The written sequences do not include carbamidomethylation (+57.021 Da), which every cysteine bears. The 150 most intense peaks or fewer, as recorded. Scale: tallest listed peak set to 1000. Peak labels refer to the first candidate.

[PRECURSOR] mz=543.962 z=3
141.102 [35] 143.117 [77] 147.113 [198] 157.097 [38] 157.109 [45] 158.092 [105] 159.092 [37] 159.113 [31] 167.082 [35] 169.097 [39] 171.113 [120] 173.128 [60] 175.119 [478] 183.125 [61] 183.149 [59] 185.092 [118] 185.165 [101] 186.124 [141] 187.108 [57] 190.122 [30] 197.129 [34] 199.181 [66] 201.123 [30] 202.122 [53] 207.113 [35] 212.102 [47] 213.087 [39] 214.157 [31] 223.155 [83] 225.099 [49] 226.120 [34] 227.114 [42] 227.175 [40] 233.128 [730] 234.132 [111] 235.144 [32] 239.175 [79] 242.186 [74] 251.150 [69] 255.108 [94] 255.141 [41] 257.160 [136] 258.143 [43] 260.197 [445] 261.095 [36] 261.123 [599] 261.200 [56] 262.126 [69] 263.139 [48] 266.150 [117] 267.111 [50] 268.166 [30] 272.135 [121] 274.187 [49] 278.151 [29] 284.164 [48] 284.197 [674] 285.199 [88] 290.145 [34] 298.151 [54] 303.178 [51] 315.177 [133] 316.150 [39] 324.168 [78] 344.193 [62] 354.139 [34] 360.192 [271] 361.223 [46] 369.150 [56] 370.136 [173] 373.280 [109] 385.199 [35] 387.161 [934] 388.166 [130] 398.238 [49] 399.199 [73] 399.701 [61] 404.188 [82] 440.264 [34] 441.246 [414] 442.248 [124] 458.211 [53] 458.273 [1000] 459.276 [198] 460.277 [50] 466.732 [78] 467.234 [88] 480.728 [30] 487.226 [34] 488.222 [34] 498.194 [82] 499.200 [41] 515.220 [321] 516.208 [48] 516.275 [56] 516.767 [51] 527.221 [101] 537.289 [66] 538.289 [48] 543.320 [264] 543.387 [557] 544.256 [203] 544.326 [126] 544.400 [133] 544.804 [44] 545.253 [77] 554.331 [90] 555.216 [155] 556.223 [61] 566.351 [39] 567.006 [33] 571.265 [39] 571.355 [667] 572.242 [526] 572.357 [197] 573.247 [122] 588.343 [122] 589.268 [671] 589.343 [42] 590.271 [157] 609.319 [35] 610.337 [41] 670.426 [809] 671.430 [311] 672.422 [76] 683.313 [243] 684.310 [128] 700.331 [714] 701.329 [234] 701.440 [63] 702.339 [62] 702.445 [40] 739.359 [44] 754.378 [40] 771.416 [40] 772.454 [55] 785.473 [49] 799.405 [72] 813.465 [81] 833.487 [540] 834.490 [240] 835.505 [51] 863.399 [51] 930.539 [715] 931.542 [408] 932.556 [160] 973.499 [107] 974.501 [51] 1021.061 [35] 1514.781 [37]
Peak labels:
  175.119 y1 +R
  274.187 y2 +V
  361.223 y3 +S
  458.273 y4 +P
  571.355 y5 +L
  670.426 y6 +V
  833.487 y7 +Y
  930.539 y8 +P
  272.135 b2 +RD
  387.161 b3 +D
  515.220 b4 +Q
  572.242 b5 +G
  700.331 b6 +K
  399.199 b7++ +P
  480.728 b8++ +Y
  157.109 y1-H2O
  158.092 y1-NH3
  257.160 y2-NH3
  344.193 y3-NH3
  440.264 y4-H2O
  441.246 y4-NH3
  554.331 y5-NH3
  255.108 b2-NH3
  369.150 b3-H2O
  370.136 b3-NH3
  498.194 b4-NH3
  555.216 b5-NH3
  683.313 b6-NH3
  487.226 a4
  157.097 internal-PS-CO
  159.113 internal-SV-CO
  167.082 internal-PS-H2O
  169.097 internal-SV-H2O
  185.092 internal-PS
  186.124 internal-GK
  187.108 internal-SV
  233.128 internal-PY-CO
  235.144 internal-YV-CO
  261.123 internal-PY
  263.139 internal-YV
  360.192 internal-PYV
  234.132 internal-PY-CO 13C
  262.126 internal-PY 13C
  388.166 b3 13C
  399.701 b7++ 13C
  442.248 y4-NH3 13C
  459.276 y4 13C
  460.277 y4 13C2
  499.200 b4-NH3 13C
  556.223 b5-NH3 13C
  572.357 y5 13C
  573.247 b5 13C
  671.430 y6 13C
  701.329 b6 13C
  834.490 y7 13C
  931.542 y8 13C
Proposed peptides:
1. RDDQGKPYVLPSVR (99%)
Matched intensity: 61%
Bond coverage: 12 of 13
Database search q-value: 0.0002
From protein: Aspartate aminotransferase (MMYC01_201510, A0A175WEB7)
Position in protein: 61-74
Species: Madurella mycetomatis
Precursor neutral mass: 1628.864 Da
Residues whose order the peaks leave open: R1-D2

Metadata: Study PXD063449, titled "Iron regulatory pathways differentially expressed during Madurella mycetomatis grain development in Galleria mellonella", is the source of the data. The sample under study is from Madurella mycetomatis. Experimental condition: strain: MM55; material: mycelia; treatment: iron limitation; time: 7 days; medium: iron-deplete yeast nitrogen base with glucose and glutamine, pH 6.5; extract: SDS lysate, FASP tryptic digest. Peptides were produced with trypsin as the protease. Instrument: Q Exactive (fragmentation by HCD).